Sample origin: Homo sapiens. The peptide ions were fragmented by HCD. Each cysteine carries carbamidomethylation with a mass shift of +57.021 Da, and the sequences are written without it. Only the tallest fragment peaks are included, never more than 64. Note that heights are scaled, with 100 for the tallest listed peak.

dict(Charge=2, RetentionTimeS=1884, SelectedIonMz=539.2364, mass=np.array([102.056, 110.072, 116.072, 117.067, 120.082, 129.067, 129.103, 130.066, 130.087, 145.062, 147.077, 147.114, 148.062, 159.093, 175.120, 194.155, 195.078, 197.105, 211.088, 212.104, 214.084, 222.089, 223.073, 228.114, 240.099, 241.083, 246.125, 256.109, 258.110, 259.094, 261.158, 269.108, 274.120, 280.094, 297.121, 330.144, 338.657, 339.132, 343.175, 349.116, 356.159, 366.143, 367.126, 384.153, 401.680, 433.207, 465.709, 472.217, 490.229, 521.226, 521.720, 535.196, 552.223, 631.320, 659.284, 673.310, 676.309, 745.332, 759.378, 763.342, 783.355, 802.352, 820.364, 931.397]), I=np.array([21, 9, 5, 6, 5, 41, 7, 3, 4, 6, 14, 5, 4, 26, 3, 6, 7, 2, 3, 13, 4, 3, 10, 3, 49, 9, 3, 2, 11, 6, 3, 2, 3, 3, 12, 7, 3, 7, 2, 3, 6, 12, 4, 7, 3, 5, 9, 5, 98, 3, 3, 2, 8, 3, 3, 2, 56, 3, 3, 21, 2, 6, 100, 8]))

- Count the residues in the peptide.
  Residue count: 9.

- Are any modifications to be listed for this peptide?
  No, none to report.

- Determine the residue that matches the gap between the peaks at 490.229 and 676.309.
  The gap amounts to 186.080; the matching residue is tryptophan (W) at residue mass 186.079.

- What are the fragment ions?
  148.062: y(1), 433.207: y(3), 490.229: y(4), 676.309: y(5), 338.657: y(5) 2+, 763.342: y(6), 820.364: y(7), 258.110: b(2), 465.709: b(8) 2+, 259.094: y(2)-H2O, 472.217: y(4)-H2O, 659.284: y(5)-NH3, 330.144: y(5)-NH3 2+, 745.332: y(6)-H2O, 802.352: y(7)-H2O, 401.680: y(7)-H2O 2+, 931.397: y(8)-NH3, 240.099: b(2)-H2O, 241.083: b(2)-NH3, 297.121: b(3)-H2O, 384.153: b(4)-H2O, 783.355: b(7)-H2O, 102.056: a(1), 117.067: internal GS-CO, 145.062: internal GS, 246.125: internal SW-CO, 256.109: internal SW-H2O, 274.120: internal SW, 343.175: internal GRE, 159.093: imm W

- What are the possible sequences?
  EQGSWGREE
Match probability: 99%

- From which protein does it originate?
  Galectin-7 (LGALS7, P47929), residues 66 to 74.

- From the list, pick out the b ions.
  b2 and b8.

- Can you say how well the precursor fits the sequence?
  The calculated m/z equals 539.2334; accordingly, the error equals +5.5 ppm.